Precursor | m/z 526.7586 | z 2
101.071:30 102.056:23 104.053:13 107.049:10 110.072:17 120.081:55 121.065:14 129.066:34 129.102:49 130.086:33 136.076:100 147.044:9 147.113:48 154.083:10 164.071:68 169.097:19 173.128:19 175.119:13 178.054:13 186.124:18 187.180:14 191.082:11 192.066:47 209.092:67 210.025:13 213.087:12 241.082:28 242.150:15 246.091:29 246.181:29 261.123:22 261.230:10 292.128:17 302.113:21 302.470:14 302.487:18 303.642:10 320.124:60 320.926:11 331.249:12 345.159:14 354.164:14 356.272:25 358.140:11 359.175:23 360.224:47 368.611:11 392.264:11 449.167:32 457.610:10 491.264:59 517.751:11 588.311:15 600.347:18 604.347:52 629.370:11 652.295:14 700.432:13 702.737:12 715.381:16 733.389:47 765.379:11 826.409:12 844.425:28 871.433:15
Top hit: [+27.9949]-YQELMNVK (prob. 90%)
Chemical formula: C46H73N11O15S
Calculated mass: 1051.5008 Da
Mass error: +1.7 ppm
Matched intensity: 57%
Cleavages seen: 7 of 7
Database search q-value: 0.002
Observed mass: 1051.503 Da
Order taken from the database: none
Fragment assignments: 101.071 is imm Q, 102.056 is imm E, 104.053 is imm M, 129.102 is y1-H2O+, 130.086 is y1-NH3+, 136.076 is imm Y, 147.113 is y1+, 164.071 is a1+, 192.066 is b1+, 246.091 is internal-MN, 246.181 is y2+, 292.128 is a2+, 302.113 is b2-H2O+, 320.124 is b2+, 345.159 is internal-MNV, 359.175 is internal-LMN, 360.224 is y3+, 449.167 is b3+, 491.264 is y4+, 517.751 is p-H2O++, 604.347 is y5+, 715.381 is y6-H2O+, 733.389 is y6+, 844.425 is y7-NH3+

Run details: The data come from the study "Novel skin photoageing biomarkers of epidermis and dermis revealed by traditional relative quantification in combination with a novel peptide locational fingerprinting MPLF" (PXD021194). This sample is of Homo sapiens origin. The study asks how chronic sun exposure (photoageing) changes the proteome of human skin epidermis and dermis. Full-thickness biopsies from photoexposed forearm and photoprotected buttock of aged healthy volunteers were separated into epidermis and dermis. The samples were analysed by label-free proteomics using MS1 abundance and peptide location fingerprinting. Recorded for this sample: material: skin epidermis. The peptides result from digestion with trypsin. The measurements used Q Exactive as the mass spectrometer and HCD for fragmentation.